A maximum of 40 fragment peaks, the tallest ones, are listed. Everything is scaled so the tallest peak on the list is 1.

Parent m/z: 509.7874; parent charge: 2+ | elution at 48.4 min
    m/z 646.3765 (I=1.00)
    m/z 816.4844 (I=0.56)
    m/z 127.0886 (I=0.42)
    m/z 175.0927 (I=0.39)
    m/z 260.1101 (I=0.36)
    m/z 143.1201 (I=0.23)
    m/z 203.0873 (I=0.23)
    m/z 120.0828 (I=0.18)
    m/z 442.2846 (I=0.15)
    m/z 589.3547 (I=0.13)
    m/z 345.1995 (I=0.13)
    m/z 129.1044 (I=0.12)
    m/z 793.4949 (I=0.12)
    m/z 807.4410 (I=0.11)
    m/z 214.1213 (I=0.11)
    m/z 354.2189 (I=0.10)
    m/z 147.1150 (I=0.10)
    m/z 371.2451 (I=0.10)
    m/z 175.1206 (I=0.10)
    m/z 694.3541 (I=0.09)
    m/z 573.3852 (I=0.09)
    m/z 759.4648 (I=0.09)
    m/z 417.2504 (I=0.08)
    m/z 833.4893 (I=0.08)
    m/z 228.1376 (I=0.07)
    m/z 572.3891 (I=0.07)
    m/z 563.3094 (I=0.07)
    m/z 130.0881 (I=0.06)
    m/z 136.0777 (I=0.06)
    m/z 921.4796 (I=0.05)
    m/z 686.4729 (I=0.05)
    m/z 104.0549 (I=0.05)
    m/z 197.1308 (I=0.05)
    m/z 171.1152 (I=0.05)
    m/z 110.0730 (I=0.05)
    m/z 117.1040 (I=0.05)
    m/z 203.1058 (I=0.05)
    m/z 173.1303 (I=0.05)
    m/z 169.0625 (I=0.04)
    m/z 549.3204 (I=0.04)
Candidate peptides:
- AMGIGFAPVR, probability 99%
Modified residues: none; Taxon: Brochothrix thermosphacta
Labelled peaks:
646.3765 → y6
816.4844 → y8
175.0927 → a2
260.1101 → b3
143.1201 → internal-GI-CO
203.0873 → b2
120.0828 → Imm-F
442.2846 → y4
589.3547 → y5
354.2189 → y3-NH3
371.2451 → y3
175.1206 → y1
759.4648 → y7
228.1376 → internal-GIG
104.0549 → Imm-M
197.1308 → internal-PV
171.1152 → internal-GI

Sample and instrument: Sample details: material: bacterial cells; medium: meat simulation medium; time: exponential growth phase. Digestion: trypsin. Fragmentation by HCD; spectra measured on Q Exactive HF-X.